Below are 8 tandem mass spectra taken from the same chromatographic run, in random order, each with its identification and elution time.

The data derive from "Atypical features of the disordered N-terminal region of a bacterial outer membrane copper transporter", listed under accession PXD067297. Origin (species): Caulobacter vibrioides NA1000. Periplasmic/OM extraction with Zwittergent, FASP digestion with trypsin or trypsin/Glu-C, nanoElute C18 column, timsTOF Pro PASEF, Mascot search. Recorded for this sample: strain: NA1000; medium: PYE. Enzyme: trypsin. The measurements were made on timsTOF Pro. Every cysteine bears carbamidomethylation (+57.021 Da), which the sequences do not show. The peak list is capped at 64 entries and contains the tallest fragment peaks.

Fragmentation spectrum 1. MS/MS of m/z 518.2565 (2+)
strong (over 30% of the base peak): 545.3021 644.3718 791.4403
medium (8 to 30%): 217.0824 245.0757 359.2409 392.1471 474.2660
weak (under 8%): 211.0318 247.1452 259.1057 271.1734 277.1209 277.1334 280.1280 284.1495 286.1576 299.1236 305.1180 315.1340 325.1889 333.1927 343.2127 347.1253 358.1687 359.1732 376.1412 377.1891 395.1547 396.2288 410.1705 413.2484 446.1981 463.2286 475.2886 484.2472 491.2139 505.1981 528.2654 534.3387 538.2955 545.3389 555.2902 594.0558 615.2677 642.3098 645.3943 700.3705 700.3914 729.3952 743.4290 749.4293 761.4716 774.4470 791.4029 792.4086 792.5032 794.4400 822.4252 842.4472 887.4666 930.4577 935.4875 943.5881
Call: DEFVADALR (99%)
Assignments: 217.0824 a2, 245.0757 b2, 247.1452 internal FV, 271.1734 y2-NH3, 359.2409 y3, 392.1471 b3, 396.2288 y7(2+), 474.2660 y4, 491.2139 b4, 545.3021 y5, 644.3718 y6, 791.4403 y7
RT (min): 33.9

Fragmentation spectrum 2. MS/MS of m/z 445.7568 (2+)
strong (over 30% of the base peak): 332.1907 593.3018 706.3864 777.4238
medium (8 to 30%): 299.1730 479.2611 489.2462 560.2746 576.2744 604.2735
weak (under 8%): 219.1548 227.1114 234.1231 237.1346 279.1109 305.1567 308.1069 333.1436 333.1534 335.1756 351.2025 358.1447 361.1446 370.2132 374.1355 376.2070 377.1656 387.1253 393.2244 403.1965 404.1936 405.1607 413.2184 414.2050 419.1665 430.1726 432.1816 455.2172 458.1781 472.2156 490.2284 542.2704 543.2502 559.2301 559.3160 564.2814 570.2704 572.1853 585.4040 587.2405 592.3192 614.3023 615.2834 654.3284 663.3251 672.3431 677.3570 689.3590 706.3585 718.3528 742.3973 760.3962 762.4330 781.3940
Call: IALNFNAK (99%)
Assignments: 299.1730 internal ALN, 332.1907 y3, 333.1534 internal FNA, 479.2611 y4, 489.2462 internal LNFN, 559.3160 b5, 576.2744 y5-NH3, 593.3018 y5, 689.3590 y6-NH3, 706.3864 y6, 760.3962 y7-NH3, 777.4238 y7
RT (min): 30.9

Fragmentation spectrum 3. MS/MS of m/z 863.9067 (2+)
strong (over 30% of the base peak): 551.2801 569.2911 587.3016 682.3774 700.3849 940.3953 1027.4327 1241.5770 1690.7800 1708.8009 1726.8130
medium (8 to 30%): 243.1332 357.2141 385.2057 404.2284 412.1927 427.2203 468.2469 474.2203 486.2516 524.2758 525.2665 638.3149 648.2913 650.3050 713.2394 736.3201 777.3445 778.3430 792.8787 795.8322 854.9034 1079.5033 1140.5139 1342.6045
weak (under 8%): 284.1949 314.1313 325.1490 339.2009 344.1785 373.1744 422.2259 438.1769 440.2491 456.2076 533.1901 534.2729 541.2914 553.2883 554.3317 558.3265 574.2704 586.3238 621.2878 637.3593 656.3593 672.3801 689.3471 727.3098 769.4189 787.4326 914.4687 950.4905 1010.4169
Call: AAIETTLSYEDETAGR (99%)
Assignments: 243.1332 internal IE, 344.1785 internal IET, 357.2141 a4, 385.2057 b4, 404.2284 y4, 468.2469 b5-H2O, 486.2516 b5, 569.2911 b6-H2O, 587.3016 b6, 621.2878 y11(2+), 648.2913 y6, 682.3774 b7-H2O, 700.3849 b7, 736.3201 y13(2+), 769.4189 b8-H2O, 777.3445 y7, 787.4326 b8, 792.8787 y14(2+), 854.9034 precursor-H2O(2+), 940.3953 y8, 950.4905 b9, 1010.4169 y9-NH3, 1027.4327 y9, 1140.5139 y10, 1241.5770 y11, 1342.6045 y12, 1726.8130 precursor
RT (min): 29.8

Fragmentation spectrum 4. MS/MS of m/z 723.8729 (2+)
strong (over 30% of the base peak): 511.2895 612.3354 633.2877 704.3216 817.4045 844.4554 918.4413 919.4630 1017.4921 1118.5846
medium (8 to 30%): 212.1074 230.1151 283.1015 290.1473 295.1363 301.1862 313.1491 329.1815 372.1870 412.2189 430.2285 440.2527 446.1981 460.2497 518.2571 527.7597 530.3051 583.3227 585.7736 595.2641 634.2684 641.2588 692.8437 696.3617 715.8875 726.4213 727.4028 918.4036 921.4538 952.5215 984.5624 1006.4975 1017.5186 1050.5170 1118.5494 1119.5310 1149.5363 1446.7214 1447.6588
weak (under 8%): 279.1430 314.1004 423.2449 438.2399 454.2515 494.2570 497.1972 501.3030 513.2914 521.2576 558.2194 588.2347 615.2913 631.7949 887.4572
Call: ASAVTVTIADLDDR (99%)
Assignments: 230.1151 b3, 290.1473 y2, 301.1862 a4, 329.1815 b4, 412.2189 b5-H2O, 430.2285 b5, 511.2895 b6-H2O, 518.2571 y4, 612.3354 b7-H2O, 633.2877 y5, 704.3216 y6, 817.4045 y7, 918.4413 y8, 1017.5186 y9, 1118.5846 y10
RT (min): 38.4

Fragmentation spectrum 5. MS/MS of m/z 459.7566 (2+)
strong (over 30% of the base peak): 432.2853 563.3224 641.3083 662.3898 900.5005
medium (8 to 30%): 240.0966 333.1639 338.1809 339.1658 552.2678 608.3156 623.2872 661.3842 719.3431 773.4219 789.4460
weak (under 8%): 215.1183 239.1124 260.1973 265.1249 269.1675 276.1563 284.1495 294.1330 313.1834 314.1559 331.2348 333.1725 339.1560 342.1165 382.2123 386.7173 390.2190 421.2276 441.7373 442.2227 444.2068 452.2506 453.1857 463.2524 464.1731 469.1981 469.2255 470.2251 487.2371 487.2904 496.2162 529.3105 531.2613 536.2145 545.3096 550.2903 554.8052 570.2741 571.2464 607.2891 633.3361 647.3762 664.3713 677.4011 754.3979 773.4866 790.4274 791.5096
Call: QQVMTALK (99%)
Assignments: 239.1124 b2-H2O, 240.0966 b2-NH3, 260.1973 y2, 331.2348 y3, 338.1809 b3-H2O, 339.1658 b3-NH3, 386.7173 y7-H2O(2+), 432.2853 y4, 469.2255 b4-H2O, 487.2371 b4, 545.3096 y5-H2O, 563.3224 y5, 570.2741 b5-H2O, 571.2464 b5-NH3, 641.3083 b6-H2O, 662.3898 y6, 754.3979 b7-H2O, 773.4219 y7-NH3
RT (min): 21.1

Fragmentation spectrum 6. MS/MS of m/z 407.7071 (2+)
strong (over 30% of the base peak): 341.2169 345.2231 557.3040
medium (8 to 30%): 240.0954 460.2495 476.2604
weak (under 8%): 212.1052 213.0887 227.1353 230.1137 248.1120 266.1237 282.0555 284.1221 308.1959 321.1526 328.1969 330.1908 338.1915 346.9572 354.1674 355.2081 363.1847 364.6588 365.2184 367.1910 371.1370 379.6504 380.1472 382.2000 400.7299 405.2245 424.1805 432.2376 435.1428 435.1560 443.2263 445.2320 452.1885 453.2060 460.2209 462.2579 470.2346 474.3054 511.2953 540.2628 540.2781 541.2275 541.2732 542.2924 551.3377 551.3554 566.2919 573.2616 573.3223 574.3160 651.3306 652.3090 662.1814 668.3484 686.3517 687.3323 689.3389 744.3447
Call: QEPDAVR (99%)
Assignments: 213.0887 internal PD, 230.1137 a2, 240.0954 b2-H2O, 284.1221 internal PDA, 328.1969 y3-NH3, 345.2231 y3, 443.2263 y4-NH3, 460.2495 y4, 540.2781 y5-NH3, 541.2275 b5, 557.3040 y5, 668.3484 y6-H2O, 686.3517 y6
RT (min): 9.7

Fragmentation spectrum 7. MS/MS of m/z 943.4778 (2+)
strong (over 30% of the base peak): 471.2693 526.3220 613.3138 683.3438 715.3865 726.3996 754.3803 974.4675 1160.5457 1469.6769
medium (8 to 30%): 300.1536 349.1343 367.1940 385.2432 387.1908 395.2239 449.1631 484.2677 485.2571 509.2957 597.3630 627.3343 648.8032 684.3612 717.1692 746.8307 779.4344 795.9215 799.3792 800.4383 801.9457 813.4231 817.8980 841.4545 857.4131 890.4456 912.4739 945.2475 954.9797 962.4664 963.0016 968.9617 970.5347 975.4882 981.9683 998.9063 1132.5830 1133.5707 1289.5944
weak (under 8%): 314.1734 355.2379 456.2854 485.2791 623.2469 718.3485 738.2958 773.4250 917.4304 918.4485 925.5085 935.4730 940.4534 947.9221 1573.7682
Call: IEAVIAEWGYAPDPQAR (99%)
Assignments: 300.1536 internal EAV, 314.1734 b3, 395.2239 b4-H2O, 471.2693 y4, 526.3220 b5, 597.3630 b6, 683.3438 y6, 726.3996 b7, 754.3803 y7, 813.4231 y15-H2O(2+), 912.4739 b8, 917.4304 y8, 974.4675 y9, 1132.5830 b10, 1160.5457 y10, 1289.5944 y11
RT (min): 43.5

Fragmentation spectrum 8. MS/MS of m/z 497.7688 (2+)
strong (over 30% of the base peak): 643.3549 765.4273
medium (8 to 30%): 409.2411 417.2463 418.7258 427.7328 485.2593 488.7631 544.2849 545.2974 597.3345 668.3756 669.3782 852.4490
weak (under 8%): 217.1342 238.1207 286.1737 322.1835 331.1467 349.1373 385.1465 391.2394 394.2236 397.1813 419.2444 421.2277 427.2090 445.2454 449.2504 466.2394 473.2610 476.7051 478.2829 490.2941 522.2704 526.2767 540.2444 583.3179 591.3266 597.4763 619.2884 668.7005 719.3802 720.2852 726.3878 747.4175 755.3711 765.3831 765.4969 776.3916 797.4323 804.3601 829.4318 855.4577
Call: AASPALHAEK (99%)
Assignments: 466.2394 y4-H2O, 488.7631 precursor-H2O(2+), 597.3345 y5, 668.3756 y6, 719.3802 b8, 747.4175 y7-H2O, 765.4273 y7, 852.4490 y8
RT (min): 10.6